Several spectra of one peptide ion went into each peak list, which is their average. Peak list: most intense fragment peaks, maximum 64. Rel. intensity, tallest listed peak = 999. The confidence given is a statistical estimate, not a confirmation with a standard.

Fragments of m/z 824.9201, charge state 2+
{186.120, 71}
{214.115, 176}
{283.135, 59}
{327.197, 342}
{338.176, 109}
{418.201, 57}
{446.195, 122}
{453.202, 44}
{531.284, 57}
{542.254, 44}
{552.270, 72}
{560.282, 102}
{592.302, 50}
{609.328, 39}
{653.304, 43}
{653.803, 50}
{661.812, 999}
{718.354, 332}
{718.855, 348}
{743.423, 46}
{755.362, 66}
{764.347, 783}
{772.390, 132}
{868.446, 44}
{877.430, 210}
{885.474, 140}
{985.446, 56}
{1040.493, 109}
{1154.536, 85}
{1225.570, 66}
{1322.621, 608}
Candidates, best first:
1. NVIPANYIPDVDYR [99%]
PTMs: none
Monoisotopic mass: 1647.8257 Da
Cleavages seen: 10 of 13
Fragment annotation: 186.120 a(2), 214.115 b(2), 283.135 int(PAN), 327.197 b(3), 338.176 y(2), 446.195 int(PANY), 453.202 y(3), 552.270 y(4), 592.302 b(6)-17, 609.328 b(6), 653.304 y(11)-17^2, 653.803 y(11)-17^2 iso1, 661.812 y(11)^2, 718.354 y(12)^2, 718.855 y(12)^2 iso1, 755.362 b(7)-17, 764.347 y(6), 772.390 b(7), 868.446 b(8)-17, 877.430 y(7), 885.474 b(8), 1040.493 y(8), 1154.536 y(9), 1225.570 y(10), 1322.621 y(11)

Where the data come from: In terms of species, the sample is from Zea mays. Fragmentation by CID.